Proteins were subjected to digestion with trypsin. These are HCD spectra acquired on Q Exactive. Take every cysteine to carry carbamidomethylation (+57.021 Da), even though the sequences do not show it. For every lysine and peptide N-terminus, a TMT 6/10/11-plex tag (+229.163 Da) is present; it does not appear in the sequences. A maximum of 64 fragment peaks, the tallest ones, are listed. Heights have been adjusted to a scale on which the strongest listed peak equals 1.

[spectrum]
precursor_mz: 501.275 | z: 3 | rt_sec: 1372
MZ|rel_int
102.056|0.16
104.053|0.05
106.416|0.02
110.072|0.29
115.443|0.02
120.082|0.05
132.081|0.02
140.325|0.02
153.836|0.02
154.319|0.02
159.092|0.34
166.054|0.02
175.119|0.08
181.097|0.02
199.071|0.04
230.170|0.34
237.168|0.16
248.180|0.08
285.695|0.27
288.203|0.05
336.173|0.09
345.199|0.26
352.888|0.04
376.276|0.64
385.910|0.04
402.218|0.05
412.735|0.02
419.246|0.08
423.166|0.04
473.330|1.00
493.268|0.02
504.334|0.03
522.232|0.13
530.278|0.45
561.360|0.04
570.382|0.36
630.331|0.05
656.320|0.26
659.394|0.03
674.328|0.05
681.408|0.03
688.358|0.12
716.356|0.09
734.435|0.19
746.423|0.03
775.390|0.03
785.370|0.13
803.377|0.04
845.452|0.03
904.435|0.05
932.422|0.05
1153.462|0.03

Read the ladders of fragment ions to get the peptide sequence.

Given a precursor m/z of 501.275 and a charge of 3+, the neutral mass equals 1500.803 Da.

From the C-terminus, the y series, with water plus one proton (19.018) as its origin:
y1 376.276: +357.258 = K(+229.16)
y2 473.330: +97.054 = P
y3 570.382: +97.052 = P
Remainder from the last y ion to MH+: 931.43 = an unassigned stretch

Take a proton (1.007) as the start and read the b series from the N-terminus:
b1 345.199: +344.192 = possibly D, after taking off the terminal +229.16
b2 402.218: +57.019 = G
b3 530.278: +128.060 = Q
b4 716.356: +186.078 = W
b6 932.422: +216.066 = a gap that could be D + T, or E + S
Step from the last b ion to MH+ less water: 551.38 = an unassigned stretch

So far the sequence reads [344.192]GQW[216.066]PPK, with masses in place of the unread parts.

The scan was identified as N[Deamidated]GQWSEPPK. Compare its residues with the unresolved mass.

344.192 = [TMT6plex]-N[Deamidated] (calculated 344.190)
216.066 = SE (calculated 216.075)
Whole peptide: calculated 1500.798 Da, measured 1500.803.

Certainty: 99%
Explained peaks: 102.056 E immonium | 159.092 W immonium | 230.170 tag ion | 237.168 y2^2 | 285.695 y3^2 | 345.199 b1 | 376.276 y1 | 402.218 b2 | 473.330 y2 | 530.278 b3 | 570.382 y3 | 681.408 y4-18 | 688.358 a4 | 716.356 b4 | 785.370 b5-18 | 904.435 a6 | 932.422 b6